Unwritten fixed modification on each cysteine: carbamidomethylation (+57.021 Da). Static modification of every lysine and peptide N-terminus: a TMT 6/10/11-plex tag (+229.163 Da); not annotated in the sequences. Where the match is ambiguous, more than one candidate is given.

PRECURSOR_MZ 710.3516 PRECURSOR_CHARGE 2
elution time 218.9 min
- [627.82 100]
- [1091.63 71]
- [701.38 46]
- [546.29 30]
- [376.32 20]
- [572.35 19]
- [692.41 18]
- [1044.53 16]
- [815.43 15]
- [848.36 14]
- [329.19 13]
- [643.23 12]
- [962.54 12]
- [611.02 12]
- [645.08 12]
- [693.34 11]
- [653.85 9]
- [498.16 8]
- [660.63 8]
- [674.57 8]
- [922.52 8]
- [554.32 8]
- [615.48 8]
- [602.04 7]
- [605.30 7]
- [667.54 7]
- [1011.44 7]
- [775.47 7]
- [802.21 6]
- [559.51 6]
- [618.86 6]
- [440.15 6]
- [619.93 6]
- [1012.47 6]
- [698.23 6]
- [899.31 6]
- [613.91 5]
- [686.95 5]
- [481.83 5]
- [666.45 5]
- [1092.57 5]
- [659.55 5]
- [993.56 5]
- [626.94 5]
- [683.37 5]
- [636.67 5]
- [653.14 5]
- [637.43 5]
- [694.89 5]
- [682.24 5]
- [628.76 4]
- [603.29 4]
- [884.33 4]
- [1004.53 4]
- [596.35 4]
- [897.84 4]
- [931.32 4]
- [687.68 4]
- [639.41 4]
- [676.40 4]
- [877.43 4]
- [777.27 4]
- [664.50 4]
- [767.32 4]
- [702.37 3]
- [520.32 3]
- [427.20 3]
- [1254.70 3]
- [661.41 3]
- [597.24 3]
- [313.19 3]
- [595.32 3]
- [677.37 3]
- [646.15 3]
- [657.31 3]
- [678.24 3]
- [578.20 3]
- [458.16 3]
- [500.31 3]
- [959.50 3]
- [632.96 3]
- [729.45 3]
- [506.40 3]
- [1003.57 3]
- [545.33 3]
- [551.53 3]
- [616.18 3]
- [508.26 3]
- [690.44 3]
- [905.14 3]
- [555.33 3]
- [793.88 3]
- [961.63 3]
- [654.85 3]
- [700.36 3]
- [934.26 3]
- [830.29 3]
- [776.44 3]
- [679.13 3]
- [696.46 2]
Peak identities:
1091.63  b8
701.38  p-H2O++
572.35  b3
1044.53  y9-H2O
815.43  b6
848.36  y7
329.19  y2
643.23  b4
962.54  b7
554.32  b3-H2O
615.48  a4
605.30  y4
1092.57  b8 iso1
683.37  b5-NH3
777.27  y6
1254.70  b9
458.16  y3
700.36  b5
What it could be:
* QTIAGDFEYF | secure, 99%
Monoisotopic mass: 1418.6921 Da
Intensity explained: 33%
Bond coverage: 7 of 9
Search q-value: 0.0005
Specificity: one end was not made by the enzyme

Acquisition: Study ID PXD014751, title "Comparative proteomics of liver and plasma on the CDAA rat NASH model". In terms of species, the sample is from Rattus norvegicus. Sample details: strain: Han Wistar (RjHan:WI); time: 12 weeks on diet; diet: CDAA and CSAA animals mixed in one TMT plex. Protease: trypsin. Instrument = Orbitrap Fusion Lumos; fragmentation = CID. The fragment scans are low resolution (about ±0.5 m/z).